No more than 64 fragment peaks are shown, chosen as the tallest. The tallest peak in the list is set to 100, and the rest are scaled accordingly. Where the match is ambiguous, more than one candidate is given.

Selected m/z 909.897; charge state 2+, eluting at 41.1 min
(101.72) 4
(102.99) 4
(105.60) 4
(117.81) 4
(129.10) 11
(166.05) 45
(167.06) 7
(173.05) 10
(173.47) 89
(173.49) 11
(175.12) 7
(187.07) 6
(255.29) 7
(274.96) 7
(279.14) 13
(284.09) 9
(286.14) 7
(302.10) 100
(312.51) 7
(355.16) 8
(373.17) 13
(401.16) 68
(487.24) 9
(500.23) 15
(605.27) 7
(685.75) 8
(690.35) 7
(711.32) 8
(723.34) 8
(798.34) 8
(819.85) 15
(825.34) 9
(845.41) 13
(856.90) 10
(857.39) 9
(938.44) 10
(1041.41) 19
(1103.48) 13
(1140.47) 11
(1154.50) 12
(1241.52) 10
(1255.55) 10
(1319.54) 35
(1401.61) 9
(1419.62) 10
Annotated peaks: 166.05 = y1 | 173.05 = b2 | 187.07 = int GE | 279.14 = y2 | 284.09 = b3-H2O | 286.14 = int GEV | 302.10 = b3 | 373.17 = a4 | 401.16 = b4 | 500.23 = b5 | 723.34 = y6-CH4SO | 1103.48 = y9 | 1255.55 = y11-CH4SO | 1319.54 = y11
Peptide: DGEVVSESTQHQQDIM[+15.9949]
Conf.: very likely, 90%
Mods: oxidation on M16 | Calculated monoisotopic mass: 1817.7738 Da | Share of listed intensity explained: 50% | Backbone bonds with an ion: 7 of 15 | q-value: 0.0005 | Protein match: Desmin (H4Q32_008074, A0ABQ8MF67) | Residues: 441-456 | Taxon: Labeo rohita | Neutral mass: 1817.779 Da

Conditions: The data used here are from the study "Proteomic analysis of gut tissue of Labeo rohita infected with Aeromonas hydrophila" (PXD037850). Species: Labeo rohita. Sample details: material: intestine tissue; treatment: vehicle (PBS injection); time: 48 hours post infection. Protease used: trypsin. For these measurements the instrument was Orbitrap Fusion and fragmentation was done by HCD.